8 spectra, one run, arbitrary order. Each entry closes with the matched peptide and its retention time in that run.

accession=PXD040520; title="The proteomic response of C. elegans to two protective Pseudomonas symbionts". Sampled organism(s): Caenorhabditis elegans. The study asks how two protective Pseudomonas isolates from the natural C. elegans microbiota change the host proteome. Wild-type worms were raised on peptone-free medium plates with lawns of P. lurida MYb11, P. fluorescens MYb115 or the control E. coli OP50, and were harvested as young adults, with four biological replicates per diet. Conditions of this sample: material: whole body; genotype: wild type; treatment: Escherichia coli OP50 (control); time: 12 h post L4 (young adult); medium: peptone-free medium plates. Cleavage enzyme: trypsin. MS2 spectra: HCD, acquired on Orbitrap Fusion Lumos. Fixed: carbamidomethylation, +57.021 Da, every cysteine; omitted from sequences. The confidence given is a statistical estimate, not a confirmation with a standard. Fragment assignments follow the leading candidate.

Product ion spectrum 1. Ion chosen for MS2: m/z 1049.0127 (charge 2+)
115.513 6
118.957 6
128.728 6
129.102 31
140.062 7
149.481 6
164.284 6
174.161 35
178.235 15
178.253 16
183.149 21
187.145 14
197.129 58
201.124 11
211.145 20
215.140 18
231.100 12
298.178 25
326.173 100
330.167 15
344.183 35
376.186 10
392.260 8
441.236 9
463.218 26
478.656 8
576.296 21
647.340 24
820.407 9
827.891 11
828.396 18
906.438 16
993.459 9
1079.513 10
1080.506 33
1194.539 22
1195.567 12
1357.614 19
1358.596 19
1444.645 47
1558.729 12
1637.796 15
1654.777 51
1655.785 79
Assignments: {"376.186": "y3", "463.218": "y4", "576.296": "y5", "647.340": "y6", "906.438": "y8", "993.459": "y9", "1080.506": "y10", "1194.539": "y11", "1357.614": "y12", "1444.645": "y13", "1654.777": "y15", "827.891": "y15^2+", "215.140": "b2", "344.183": "b3", "129.102": "y1-18", "197.129": "b2-18", "326.173": "b3-18", "187.145": "a2", "183.149": "int PI-28", "201.124": "int IS", "211.145": "int PI", "231.100": "int TE", "298.178": "int PIS", "330.167": "int TEV", "828.396": "y15^2+ iso1", "1655.785": "y15 iso1"}
Rank 1: LTEVPISYNSSCVALSNDK
Probability: 0.99
Runners-up: none in contention
Retention time: 106.0 min

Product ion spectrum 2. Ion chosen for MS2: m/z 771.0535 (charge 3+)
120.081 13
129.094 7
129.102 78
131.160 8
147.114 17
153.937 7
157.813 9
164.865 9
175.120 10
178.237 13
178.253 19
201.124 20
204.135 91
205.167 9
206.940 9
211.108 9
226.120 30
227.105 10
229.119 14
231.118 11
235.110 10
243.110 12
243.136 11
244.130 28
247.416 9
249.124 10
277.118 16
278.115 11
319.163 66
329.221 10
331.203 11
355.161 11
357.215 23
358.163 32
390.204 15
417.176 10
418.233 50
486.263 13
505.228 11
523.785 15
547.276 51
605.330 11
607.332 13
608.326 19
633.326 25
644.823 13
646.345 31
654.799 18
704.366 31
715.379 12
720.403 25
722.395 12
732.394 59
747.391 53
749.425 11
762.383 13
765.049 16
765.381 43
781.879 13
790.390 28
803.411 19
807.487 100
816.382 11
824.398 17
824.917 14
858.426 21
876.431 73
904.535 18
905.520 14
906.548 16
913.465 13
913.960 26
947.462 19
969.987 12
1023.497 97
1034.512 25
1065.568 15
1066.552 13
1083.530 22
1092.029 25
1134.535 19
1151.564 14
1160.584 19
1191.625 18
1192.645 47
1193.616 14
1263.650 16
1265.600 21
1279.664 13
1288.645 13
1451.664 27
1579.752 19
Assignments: {"147.114": "y1", "204.135": "y2", "319.163": "y3", "418.233": "y4", "547.276": "y5", "646.345": "y6", "747.391": "y7", "876.431": "y8", "1023.497": "y9", "1151.564": "y10", "1265.600": "y11", "1451.664": "y13", "1579.752": "y14", "790.390": "y14^2+", "913.465": "y16^2+", "1034.512": "y18^2+", "1092.029": "y19^2+", "244.130": "b2", "357.215": "b3", "486.263": "b4", "633.326": "b5", "732.394": "b6", "523.785": "b9^2+", "1160.584": "b10", "1288.645": "b11", "644.823": "b11^2+", "947.462": "b16^2+", "129.102": "y1-18", "858.426": "y8-18", "1134.535": "y10-17", "781.879": "y14-17^2+", "1083.530": "y19-17^2+", "226.120": "b2-18", "227.105": "b2-17", "715.379": "b6-17", "824.398": "b14-18^2+", "329.221": "a3", "605.330": "a5", "765.049": "precursor-18^3+", "765.381": "precursor-17^3+", "201.124": "int TV", "229.119": "int DL", "243.110": "int NQ", "243.136": "int LE", "249.124": "int EF-28", "277.118": "int EF", "358.163": "int DLE", "390.204": "int LEF", "505.228": "int DLEF", "120.081": "imm. F", "913.960": "y16^2+ iso1"}
Rank 1: KDLEFVKGENQFETVEVDGK
Probability: 0.99
Runners-up: none in contention
Retention time: 92.6 min

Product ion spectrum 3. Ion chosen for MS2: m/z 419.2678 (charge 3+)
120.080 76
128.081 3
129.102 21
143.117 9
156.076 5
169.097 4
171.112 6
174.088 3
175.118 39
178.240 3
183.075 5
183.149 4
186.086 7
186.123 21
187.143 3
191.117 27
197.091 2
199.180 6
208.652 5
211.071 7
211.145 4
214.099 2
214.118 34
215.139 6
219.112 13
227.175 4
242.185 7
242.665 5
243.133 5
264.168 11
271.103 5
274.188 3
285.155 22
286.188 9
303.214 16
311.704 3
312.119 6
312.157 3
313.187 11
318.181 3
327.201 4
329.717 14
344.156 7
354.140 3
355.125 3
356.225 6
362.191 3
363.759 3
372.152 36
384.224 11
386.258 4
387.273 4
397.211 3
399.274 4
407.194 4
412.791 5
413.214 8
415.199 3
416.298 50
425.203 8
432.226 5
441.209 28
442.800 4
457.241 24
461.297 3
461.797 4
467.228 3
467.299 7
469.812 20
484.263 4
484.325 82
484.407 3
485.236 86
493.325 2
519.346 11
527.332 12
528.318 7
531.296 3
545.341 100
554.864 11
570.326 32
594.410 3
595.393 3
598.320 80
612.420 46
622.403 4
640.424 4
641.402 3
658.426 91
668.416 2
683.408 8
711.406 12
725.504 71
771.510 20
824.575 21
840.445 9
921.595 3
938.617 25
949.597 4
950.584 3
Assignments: {"175.118": "y1", "274.188": "y2", "387.273": "y3", "484.325": "y4", "242.665": "y4^2+", "612.420": "y5", "725.504": "y6", "824.575": "y7", "412.791": "y7^2+", "938.617": "y8", "469.812": "y8^2+", "519.346": "y9^2+", "554.864": "y10^2+", "219.112": "b2", "318.181": "b3", "432.226": "b4", "531.296": "b5", "467.299": "y4-17", "595.393": "y5-17", "921.595": "y8-17", "461.297": "y8-17^2+", "415.199": "b4-17", "191.117": "a2", "285.155": "int AVN", "313.187": "int VNV", "327.201": "int NVI", "384.224": "int AVNV", "120.080": "imm. F", "461.797": "y8-17^2+ iso1"}
Rank 1: FAVNVIKPLVR
Probability: 0.99
Runners-up: none in contention
Retention time: 97.1 min

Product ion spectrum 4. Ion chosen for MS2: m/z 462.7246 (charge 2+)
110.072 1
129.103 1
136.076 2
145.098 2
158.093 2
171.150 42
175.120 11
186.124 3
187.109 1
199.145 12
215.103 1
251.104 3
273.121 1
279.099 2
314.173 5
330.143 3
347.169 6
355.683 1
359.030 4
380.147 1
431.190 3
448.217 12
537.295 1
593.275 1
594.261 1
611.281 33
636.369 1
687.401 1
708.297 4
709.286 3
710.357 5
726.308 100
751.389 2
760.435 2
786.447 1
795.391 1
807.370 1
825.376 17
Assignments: {"175.120": "y1", "347.169": "y3", "448.217": "y4", "611.281": "y5", "726.308": "y6", "825.376": "y7", "199.145": "b2", "314.173": "b3", "158.093": "y1-17", "273.121": "y2-17", "330.143": "y3-17", "431.190": "y4-17", "593.275": "y5-18", "708.297": "y6-18", "709.286": "y6-17", "807.370": "y7-18", "171.150": "a2", "187.109": "int VD-28", "215.103": "int VD", "251.104": "int DY-28", "279.099": "int DY", "380.147": "int DYT", "136.076": "imm. Y"}
Rank 1: VVDYTGDR
Probability: 0.99
Runners-up: none in contention
Retention time: 34.5 min

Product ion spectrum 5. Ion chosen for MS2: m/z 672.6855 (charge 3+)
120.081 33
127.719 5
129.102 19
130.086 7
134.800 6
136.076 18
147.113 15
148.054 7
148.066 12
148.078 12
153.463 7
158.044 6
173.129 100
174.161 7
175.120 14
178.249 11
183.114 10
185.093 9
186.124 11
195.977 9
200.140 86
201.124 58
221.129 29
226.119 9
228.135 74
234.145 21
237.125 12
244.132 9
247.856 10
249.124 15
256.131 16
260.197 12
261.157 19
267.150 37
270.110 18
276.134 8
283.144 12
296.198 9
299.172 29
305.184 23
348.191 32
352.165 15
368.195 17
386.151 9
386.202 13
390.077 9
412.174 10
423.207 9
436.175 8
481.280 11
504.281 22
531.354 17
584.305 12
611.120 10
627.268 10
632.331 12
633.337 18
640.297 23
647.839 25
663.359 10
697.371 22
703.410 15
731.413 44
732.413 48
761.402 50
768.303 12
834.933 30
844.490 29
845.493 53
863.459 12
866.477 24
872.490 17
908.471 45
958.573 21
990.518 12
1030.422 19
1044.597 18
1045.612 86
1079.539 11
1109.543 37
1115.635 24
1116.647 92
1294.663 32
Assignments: {"147.113": "y1", "234.145": "y2", "305.184": "y3", "531.354": "y5", "703.410": "y7", "866.477": "y8", "1109.543": "y10", "1294.663": "y12", "647.839": "y12^2+", "697.371": "y13^2+", "761.402": "y15^2+", "834.933": "y16^2+", "908.471": "y17^2+", "201.124": "b2", "348.191": "b3", "129.102": "y1-18", "130.086": "y1-17", "183.114": "b2-18", "173.129": "a2", "276.134": "int FGA", "352.165": "int FFG", "423.207": "int FFGA", "120.081": "imm. F", "136.076": "imm. Y"}
Rank 1: TVFFGAVGKDQYGDLLASK
Probability: 0.99
Runners-up: none in contention
Probably co-isolated: NLASLIVQGVSNK, charge 2, m/z 671.89; its peaks: b2 228.135, y2 261.157, b3 299.172, b4 386.202, y5 504.281, y8 844.490
Retention time: 118.4 min

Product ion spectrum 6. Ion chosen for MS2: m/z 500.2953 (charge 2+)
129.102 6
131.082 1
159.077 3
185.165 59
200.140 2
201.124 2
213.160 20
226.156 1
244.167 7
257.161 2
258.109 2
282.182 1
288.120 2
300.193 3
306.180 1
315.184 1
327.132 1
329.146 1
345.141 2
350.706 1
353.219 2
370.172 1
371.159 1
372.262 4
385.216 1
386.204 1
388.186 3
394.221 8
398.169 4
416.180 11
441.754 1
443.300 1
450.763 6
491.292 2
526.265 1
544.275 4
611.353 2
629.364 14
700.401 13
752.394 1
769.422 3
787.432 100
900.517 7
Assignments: {"244.167": "y2", "372.262": "y3", "443.300": "y4", "629.364": "y6", "315.184": "y6^2+", "700.401": "y7", "350.706": "y7^2+", "787.432": "y8", "394.221": "y8^2+", "900.517": "y9", "450.763": "y9^2+", "213.160": "b2", "300.193": "b3", "129.102": "y1-18", "226.156": "y2-18", "611.353": "y6-18", "306.180": "y6-18^2+", "769.422": "y8-18", "385.216": "y8-18^2+", "441.754": "y9-18^2+", "282.182": "b3-18", "353.219": "b4-18", "185.165": "a2", "491.292": "precursor-18^2+", "131.082": "int SA-28", "159.077": "int SA", "200.140": "int AK", "201.124": "int IS", "257.161": "int GAK", "258.109": "int AEG", "288.120": "int SAE", "329.146": "int AEGA", "345.141": "int SAEG", "386.204": "int EGAK"}
Rank 1: VISAEGAKPK
Probability: 0.99
Runners-up: none in contention
Retention time: 21.3 min

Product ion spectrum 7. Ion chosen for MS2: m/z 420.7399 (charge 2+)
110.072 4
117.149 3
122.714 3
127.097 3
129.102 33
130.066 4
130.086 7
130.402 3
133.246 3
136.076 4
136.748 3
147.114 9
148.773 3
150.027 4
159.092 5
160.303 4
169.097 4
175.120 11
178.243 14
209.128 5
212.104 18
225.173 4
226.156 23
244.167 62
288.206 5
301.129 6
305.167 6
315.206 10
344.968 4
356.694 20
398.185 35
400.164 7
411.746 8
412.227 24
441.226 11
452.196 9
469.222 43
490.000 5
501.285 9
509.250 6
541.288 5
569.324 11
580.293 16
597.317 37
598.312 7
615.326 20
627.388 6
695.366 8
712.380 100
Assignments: {"147.114": "y1", "244.167": "y2", "315.206": "y3", "501.285": "y4", "615.326": "y5", "712.380": "y6", "356.694": "y6^2+", "226.156": "b2", "597.317": "b5", "129.102": "y1-18", "130.086": "y1-17", "209.128": "b2-17", "509.250": "b4-17", "580.293": "b5-17", "569.324": "a5", "412.227": "precursor-17^2+", "169.097": "int AP", "212.104": "int PN", "301.129": "int NW", "398.185": "int PNW", "469.222": "int PNWA", "159.092": "imm. W"}
Rank 1: KPNWAPK
Probability: 0.99
Runners-up: none in contention
Retention time: 25.8 min

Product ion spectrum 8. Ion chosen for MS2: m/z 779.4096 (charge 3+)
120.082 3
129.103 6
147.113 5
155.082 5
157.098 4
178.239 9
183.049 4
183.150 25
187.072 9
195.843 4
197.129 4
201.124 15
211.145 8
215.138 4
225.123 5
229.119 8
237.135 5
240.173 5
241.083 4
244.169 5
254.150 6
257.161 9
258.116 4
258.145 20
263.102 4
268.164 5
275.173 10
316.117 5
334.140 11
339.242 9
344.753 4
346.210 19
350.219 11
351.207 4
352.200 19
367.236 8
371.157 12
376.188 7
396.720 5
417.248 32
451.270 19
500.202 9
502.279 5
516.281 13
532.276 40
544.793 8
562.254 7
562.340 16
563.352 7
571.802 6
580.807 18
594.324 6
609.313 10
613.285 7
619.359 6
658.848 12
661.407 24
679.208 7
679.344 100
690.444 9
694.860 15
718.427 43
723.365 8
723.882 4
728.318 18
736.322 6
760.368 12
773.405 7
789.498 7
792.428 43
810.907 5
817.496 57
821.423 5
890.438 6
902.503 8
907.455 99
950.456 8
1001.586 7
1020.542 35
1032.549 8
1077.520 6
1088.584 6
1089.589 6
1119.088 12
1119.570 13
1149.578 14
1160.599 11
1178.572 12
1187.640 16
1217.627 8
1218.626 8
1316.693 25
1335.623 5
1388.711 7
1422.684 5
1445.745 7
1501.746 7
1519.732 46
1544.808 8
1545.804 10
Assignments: {"147.113": "y1", "275.173": "y2", "346.210": "y3", "417.248": "y4", "532.276": "y5", "679.344": "y6", "792.428": "y7", "396.720": "y7^2+", "907.455": "y8", "1020.542": "y9", "1149.578": "y10", "1422.684": "y13", "1519.732": "y14", "760.368": "y14^2+", "1119.088": "y21^2+", "157.098": "b2", "254.150": "b3", "367.236": "b4", "718.427": "b7", "817.496": "b8", "1001.586": "b10", "1187.640": "b12", "594.324": "b12^2+", "1316.693": "b13", "658.848": "b13^2+", "1544.808": "b15", "257.161": "y2-18", "258.145": "y2-17", "890.438": "y8-17", "563.352": "b6-18", "129.103": "a2", "339.242": "a4", "789.498": "a8", "773.405": "precursor-18^3+", "155.082": "int GP", "183.150": "int PI-28", "187.072": "int GE", "197.129": "int VP", "201.124": "int LD-28", "211.145": "int PI", "215.138": "int IT", "229.119": "int LD", "237.135": "int HV", "263.102": "int FD", "316.117": "int GEE", "334.140": "int FDA", "350.219": "int LHV", "352.200": "int TLH", "371.157": "int PSGE", "376.188": "int DIF", "451.270": "int TLHV", "500.202": "int PSGEE", "562.340": "int PITLH", "613.285": "int PSGEEL", "661.407": "int PITLHV", "120.082": "imm. F", "1545.804": "b15 iso1"}
Rank 1: VGPITLHVPSGEELDIFDAAQK
Probability: 0.99
Runners-up: none in contention
Retention time: 137.3 min